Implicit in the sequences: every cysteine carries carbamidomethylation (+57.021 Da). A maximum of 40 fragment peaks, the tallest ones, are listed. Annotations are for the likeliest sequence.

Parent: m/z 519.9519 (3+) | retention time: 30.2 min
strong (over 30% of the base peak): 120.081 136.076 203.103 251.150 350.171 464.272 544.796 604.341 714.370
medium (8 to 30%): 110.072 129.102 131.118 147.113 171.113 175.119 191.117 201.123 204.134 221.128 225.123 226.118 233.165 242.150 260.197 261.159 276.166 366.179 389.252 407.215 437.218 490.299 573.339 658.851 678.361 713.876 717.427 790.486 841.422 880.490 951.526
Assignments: y(1) +R = 175.119, y(2) +T = 276.166, y(3) +I = 389.252, y(4) +T = 490.299, y(5) +N = 604.341, y(6) +I = 717.427, y(7) +Y = 880.490, y(8) +A = 951.526, y(9) 2+ +H = 544.796, y(11) 2+ +VE = 658.851, b(2) +LQ = 242.150, b(6) = 678.361, b(7) +Y = 841.422, y(12)-H2O 2+ = 713.876, y(12)-NH3 2+ = 714.370, b(2)-NH3 = 225.123, int VEH = 366.179, int VEHA = 437.218, immonium H = 110.072, immonium Y = 136.076
Assignment: LQVEHAYINTITR (confidence 99%)
Modified residues: none | Formula: C69H112N20O21 | Mass error: +1.8 ppm | Explained intensity: 46% | Cleavages seen: 10 of 12 | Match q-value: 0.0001 | Protein: Fatty acid synthase (PSYICH_LOCUS15116, A0A9P0DBQ1) | Residues: 1417-1429 | Precursor neutral mass: 1556.834 Da

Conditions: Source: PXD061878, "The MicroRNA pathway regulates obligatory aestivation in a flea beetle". This sample is of Psylliodes chrysocephalus origin. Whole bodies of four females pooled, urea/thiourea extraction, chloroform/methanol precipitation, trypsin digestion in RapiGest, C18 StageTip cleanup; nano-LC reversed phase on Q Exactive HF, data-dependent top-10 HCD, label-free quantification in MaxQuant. The protein sample was treated with trypsin for digestion. The spectra were recorded with HCD fragmentation.